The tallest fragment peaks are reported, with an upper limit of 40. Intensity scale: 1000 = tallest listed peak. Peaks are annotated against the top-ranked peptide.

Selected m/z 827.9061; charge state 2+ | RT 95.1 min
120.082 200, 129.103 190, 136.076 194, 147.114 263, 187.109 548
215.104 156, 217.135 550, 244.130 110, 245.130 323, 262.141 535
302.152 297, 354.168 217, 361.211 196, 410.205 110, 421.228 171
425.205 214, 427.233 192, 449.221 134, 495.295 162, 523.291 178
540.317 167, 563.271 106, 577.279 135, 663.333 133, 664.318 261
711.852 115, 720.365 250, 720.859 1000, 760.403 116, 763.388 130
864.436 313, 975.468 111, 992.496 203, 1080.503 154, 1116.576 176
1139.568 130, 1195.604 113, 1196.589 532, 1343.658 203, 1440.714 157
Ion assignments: y1 (147.114), y2 (262.141), y3 (361.211), y5 (563.271), y6 (664.318), y7 (763.388), y8 (864.436), y9 (992.496), y10 (1139.568), y11 (1196.589), y12 (1343.658), y13 (1440.714), y13^2 (720.859), b2 (215.104), y1-H2O (129.103), y2-H2O (244.130), y9-NH3 (975.468), y12-H2O^2 (663.333), y13-H2O^2 (711.852), a2 (187.109), int. PF-CO (217.135), int. PF (245.130), int. PFG (302.152), int. PFGF (449.221), int. PFGFQ (577.279), immonium F (120.082)
Possible sequences: {"DVPFGFQTVTSDVN[+0.9840]K": "high, 99%"}
Mods: deamidation on N14 | Mass error: +5.5 ppm | Bond coverage: 12 of 14 | Precursor neutral mass: 1653.798 Da | Stretches of unproven order: D1-V2, S11-D12

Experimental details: The specimen is from Homo sapiens. Recorded for this sample: material: saliva; clinical group: healthy; fraction: 5. Digestion enzyme: trypsin. Fragmented by HCD.